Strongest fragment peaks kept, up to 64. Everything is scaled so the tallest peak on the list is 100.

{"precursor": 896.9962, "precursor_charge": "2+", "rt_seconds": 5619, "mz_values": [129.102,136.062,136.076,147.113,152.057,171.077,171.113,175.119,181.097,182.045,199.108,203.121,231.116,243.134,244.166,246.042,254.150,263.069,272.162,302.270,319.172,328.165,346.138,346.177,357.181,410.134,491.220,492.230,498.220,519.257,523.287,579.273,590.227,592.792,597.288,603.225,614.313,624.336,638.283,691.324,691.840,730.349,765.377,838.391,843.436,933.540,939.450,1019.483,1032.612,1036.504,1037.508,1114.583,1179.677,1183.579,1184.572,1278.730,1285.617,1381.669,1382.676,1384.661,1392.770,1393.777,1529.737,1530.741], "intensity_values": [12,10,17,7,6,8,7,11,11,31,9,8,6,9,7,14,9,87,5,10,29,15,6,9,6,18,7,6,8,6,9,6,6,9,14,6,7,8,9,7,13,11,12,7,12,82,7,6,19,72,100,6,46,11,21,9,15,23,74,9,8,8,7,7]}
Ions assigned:
147.113,y1
523.287,y5
624.336,y6
933.540,y9
1032.612,y10
1179.677,y11
1278.730,y12
272.162,b3
614.313,b6
129.102,y1-H2O
254.150,b3-H2O
498.220,b5-NH3
597.288,b6-NH3
244.166,a3
Top hit: GTLENVFVPVLTGTAFK - high, 99%
Modifications: none
Monoisotopic mass: 1791.9771 Da
Error: +0.4 ppm
Explained intensity: 23%
Bonds covered: 8 of 16
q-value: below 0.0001
Source protein: Elongation factor G, mitochondrial (PEFG, D8LFY4)
Precursor neutral mass: 1791.978 Da
Further peaks fit a co-eluting peptide: DM(+15.99)FPTFPTSLFGDGSR (2+), giving y1 175.119, b2 263.069, y3 319.172, b3 410.134, y5 491.220, y9 939.450, y10 1036.504, y11 1183.579, y13 1381.669

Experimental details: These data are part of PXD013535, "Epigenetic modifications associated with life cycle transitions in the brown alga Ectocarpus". The sample is from Ectocarpus siliculosus. Experimental condition: strain: Ec32; material: histones from isolated nuclei; extract: acid-extracted histones, SDS-PAGE gel band, protease digest. Proteolysis: trypsin. Data were collected with HCD fragmentation on Q Exactive HF-X.